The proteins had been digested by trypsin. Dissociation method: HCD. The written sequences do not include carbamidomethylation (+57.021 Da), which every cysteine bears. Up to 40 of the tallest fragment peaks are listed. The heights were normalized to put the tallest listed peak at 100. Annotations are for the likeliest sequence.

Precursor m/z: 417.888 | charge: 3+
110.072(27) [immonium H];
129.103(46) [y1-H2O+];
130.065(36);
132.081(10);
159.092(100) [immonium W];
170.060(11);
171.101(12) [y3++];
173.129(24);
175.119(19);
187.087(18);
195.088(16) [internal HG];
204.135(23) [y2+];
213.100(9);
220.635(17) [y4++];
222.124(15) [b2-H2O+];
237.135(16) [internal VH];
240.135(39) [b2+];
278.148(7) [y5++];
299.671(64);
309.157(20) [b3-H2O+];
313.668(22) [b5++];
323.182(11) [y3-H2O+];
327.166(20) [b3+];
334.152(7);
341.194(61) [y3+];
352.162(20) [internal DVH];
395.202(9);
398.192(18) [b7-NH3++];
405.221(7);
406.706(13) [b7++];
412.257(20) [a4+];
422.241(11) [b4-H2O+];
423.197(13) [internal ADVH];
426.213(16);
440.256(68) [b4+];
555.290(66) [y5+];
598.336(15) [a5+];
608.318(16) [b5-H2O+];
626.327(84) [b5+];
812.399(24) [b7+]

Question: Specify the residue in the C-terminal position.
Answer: Lysine, written K.

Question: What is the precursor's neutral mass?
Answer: Mass (neutral) 1250.642 Da, computed as (m/z − 1.00728) × 3.

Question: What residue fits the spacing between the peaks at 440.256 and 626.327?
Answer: Delta = 186.071; match: tryptophan (W) (residue mass 186.079).

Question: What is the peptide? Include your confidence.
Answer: [Gln->pyro-Glu]-QKSLWADVHGK
P(correct): 99%

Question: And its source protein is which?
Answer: T-complex protein 10A homolog 1 (TCP10L, Q8TDR4), residues 64 to 74.